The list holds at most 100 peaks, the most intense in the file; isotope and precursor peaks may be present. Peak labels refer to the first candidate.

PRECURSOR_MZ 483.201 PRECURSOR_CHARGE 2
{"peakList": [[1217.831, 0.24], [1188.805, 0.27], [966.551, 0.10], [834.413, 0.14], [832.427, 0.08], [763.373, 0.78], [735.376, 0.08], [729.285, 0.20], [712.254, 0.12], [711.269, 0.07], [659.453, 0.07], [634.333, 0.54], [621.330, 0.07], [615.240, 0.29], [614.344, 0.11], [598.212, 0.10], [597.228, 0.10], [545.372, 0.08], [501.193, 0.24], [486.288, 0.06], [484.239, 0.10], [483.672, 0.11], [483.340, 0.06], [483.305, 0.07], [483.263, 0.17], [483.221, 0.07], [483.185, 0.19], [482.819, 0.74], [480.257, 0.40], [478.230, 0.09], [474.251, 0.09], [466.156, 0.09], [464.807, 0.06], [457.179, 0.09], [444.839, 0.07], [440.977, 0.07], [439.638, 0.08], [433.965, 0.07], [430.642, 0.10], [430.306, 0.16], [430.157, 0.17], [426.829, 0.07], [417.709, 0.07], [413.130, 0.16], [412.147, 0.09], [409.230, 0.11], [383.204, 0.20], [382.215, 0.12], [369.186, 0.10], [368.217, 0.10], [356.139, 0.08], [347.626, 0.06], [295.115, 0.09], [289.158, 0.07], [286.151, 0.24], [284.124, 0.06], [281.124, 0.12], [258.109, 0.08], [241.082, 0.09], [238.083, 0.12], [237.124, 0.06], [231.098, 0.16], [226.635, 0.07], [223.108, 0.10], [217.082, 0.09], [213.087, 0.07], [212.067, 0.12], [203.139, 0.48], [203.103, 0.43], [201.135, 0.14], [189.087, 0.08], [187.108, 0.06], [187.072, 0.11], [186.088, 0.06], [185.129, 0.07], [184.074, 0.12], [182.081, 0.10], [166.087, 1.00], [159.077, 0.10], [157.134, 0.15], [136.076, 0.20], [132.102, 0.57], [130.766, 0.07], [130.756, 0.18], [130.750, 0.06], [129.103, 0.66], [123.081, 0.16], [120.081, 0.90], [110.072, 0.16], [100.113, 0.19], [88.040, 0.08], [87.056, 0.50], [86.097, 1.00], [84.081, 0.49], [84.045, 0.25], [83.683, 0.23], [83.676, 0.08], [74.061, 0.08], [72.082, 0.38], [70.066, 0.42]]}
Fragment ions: 166.087: y1, 237.124: y2, 258.109: b2, 430.157: b4, 501.193: b5, 615.240: b6, 729.285: b7, 241.082: b2-NH3, 412.147: b4-H2O, 413.130: b4-NH3, 597.228: b6-H2O, 598.212: b6-NH3, 711.269: b7-H2O, 712.254: b7-NH3, 84.045: immonium E-H2O, 87.056: immonium N, 88.040: immonium D, 120.081: immonium F
Assignment: QEDGANNAF (99%)
Modified residues: none; Chemical formula: C39H56N12O17; Calculated mass: 964.3886 Da; Intensity explained: 24%; Protein: Coiled-coil domain-containing protein 32 (CCDC32, Q9BV29); Residues: 31-39; Precursor neutral mass: 964.387 Da
Probably mixed in: REPPPGEAI (2+, m/z 483.26): 132.102: y1, 203.139: y2, 286.151: b2, 383.204: b3, 480.257: b4, 634.333: b6, 763.373: b7, 834.413: b8

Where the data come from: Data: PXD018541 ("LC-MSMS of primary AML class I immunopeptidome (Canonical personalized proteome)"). Sample from Homo sapiens. Sample details: material: xenograft tumor from NSG mouse; clinical group: acute myeloid leukemia; extract: MHC class I peptides. These peptides were analyzed without prior protease digestion. These spectra were measured on Q Exactive HF.